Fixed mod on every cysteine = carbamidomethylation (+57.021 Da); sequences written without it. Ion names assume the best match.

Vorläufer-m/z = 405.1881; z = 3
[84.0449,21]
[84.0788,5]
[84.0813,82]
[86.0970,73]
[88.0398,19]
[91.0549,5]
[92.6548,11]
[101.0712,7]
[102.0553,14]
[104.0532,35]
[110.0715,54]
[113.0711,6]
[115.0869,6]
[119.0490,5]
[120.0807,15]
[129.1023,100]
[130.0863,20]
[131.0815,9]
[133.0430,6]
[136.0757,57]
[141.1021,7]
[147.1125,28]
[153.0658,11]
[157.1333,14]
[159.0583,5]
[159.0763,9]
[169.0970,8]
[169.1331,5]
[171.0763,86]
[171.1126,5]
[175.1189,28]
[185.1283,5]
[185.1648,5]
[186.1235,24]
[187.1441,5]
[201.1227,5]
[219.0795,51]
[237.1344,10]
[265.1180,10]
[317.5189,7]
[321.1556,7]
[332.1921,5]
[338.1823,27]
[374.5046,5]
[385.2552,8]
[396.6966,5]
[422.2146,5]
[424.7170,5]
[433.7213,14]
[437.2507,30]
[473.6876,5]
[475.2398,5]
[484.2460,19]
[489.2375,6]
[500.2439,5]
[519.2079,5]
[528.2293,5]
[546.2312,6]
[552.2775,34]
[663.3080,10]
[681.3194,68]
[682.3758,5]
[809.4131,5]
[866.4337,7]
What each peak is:
y_1: 175.1189
y_2: 338.1823
y_3: 437.2507
y_4: 552.2775
y_5: 681.3194
y_6: 809.4131
y_7: 866.4337
y_7^2+: 433.7213
y_8^2+: 484.2460
y_2-17: 321.1556
y_5-18: 663.3080
y_6-17^2+: 396.6966
y_7-18^2+: 424.7170
y_8-18^2+: 475.2398
a_1: 88.0398
a_2: 219.0795
imm. E-18: 84.0449
imm. K-17: 84.0813
imm. E: 102.0553
imm. M: 104.0532
imm. Y: 136.0757
Best hit: DMTGKEDVYR
Reliability: 99%
Modifications: none
Molecular formula: C50H80N14O19S
Calculated mass: 1212.5445 Da
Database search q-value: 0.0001
Source protein: Coatomer subunit gamma (COPG2, A0A671Z1E9)
Taxon: Sparus aurata
Order taken from the database: D1-M2

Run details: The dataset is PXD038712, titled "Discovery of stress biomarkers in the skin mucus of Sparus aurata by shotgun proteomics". Source species: Sparus aurata. The sample: material: skin mucus; treatment: hypoxia. The sample was digested using trypsin. MS used: Q Exactive.